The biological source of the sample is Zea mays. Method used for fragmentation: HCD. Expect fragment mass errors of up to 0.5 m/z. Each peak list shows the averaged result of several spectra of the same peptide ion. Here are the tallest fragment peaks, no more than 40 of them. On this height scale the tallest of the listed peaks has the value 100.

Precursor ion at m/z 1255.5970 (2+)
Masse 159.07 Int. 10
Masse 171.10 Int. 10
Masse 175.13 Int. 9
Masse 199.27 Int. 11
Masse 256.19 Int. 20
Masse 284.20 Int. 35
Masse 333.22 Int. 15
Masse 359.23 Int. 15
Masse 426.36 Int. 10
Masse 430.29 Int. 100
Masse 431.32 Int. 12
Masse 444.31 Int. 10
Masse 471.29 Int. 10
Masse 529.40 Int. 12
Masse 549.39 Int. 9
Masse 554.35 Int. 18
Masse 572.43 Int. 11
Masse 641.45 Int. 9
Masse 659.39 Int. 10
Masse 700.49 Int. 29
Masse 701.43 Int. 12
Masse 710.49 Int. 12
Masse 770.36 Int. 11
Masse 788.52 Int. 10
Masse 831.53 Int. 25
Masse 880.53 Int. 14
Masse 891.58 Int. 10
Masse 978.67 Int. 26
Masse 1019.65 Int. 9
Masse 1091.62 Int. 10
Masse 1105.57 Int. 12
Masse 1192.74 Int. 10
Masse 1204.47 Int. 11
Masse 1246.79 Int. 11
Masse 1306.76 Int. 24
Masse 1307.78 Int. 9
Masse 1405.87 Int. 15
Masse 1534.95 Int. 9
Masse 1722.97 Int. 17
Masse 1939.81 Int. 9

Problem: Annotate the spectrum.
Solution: 333.22 -> y2 +WK, 430.29 -> y3 +P, 529.40 -> y4 +V, 700.49 -> y6 +GN, 831.53 -> y7 +M, 978.67 -> y8 +F, 1091.62 -> y9 +L, 1192.74 -> y10 +T, 1306.76 -> y11 +N, 1405.87 -> y12 +V, 1534.95 -> y13 +E, 1722.97 -> y15 +ST, 199.27 -> b2 +TP, 444.31 -> b5 +TGS, 572.43 -> b6 +Q, 659.39 -> b7 +S, 788.52 -> b8 +E, 1105.57 -> b11 +STE, 426.36 -> b5-H2O, 554.35 -> b6-H2O, 641.45 -> b7-H2O, 770.36 -> b8-H2O, 171.10 -> a2, 1246.79 -> parent-H2O^2+, 159.07 -> Imm-W, 431.32 -> y3 isotope, 701.43 -> y6 isotope, 1307.78 -> y11 isotope

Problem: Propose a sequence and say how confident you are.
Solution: TPTGSQSESTEVNTLFMGNVPWK
How sure: confident

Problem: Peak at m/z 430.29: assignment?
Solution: mz=430.29; ion=y3; description=the last 3 residues (PWK), charge 1+

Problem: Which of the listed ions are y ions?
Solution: y2, y3, y4, y6, y7, y8, y9, y10, y11, y12, y13 and y15.

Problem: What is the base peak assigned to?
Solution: The ion observed at m/z 430.29 is y3. It represents the last 3 residues (PWK), charge 1+.